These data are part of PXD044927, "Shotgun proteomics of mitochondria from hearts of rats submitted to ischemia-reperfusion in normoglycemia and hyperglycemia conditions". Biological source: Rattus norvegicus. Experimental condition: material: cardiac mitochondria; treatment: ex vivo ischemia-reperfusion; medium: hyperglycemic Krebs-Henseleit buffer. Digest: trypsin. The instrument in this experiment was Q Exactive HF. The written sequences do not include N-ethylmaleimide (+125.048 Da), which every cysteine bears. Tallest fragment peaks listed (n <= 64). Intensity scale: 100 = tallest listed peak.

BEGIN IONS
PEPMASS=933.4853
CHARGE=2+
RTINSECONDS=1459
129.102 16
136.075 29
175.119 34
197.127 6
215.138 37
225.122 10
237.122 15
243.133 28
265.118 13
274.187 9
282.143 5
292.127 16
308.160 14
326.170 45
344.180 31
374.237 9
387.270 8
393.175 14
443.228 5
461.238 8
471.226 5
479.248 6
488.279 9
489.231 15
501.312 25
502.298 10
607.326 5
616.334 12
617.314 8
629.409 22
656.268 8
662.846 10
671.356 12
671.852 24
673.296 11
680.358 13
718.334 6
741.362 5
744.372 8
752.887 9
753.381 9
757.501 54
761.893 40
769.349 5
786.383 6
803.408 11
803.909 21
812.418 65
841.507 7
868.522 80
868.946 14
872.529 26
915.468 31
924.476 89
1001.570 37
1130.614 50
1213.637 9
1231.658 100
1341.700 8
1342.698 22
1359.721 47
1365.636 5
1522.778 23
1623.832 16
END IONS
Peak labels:
* 1231.658 = y_10
* 924.476 = precursor-H2O++
* 812.418 = y_13++
* 757.501 = y_6
* 1130.614 = y_9
* 1359.721 = y_11
* 326.170 = b_3-H2O
* 761.893 = y_12++
* 1001.570 = y_8
* 215.138 = a_2
* 175.119 = y_1
* 344.180 = b_3
* 136.075 = Y immonium
* 243.133 = b_2
* 872.529 = y_7
* 501.312 = y_4
* 671.852 = y_11-NH3++
* 1522.778 = y_12
* 629.409 = y_5
* 1342.698 = y_11-NH3
* 803.909 = y_13-NH3++
* 1623.832 = y_13
* 292.127 = int. YQ
* 237.122 = int. TY-CO
* 489.231 = b_4-H2O
* 393.175 = int. TYQ
* 680.358 = y_11++
* 265.118 = int. TY
* 616.334 = y_10++
* 671.356 = y_11-H2O++
* 803.408 = y_13-H2O++
* 225.122 = b_2-H2O
* 753.381 = y_12-NH3++
* 274.187 = y_2
* 752.887 = y_12-H2O++
* 387.270 = y_3
* 1341.700 = y_11-H2O
* 718.334 = b_6-H2O
* 1365.636 = b_11
* 607.326 = y_10-H2O++
Sequence: ELTYQTEEDKKNLVR (firm)
Elemental formula: C80H132N22O29
Calculated monoisotopic mass: 1864.9531 Da
Explained intensity: 78%
Bonds covered: 13 of 14
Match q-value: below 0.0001
Order taken from the database: E1-L2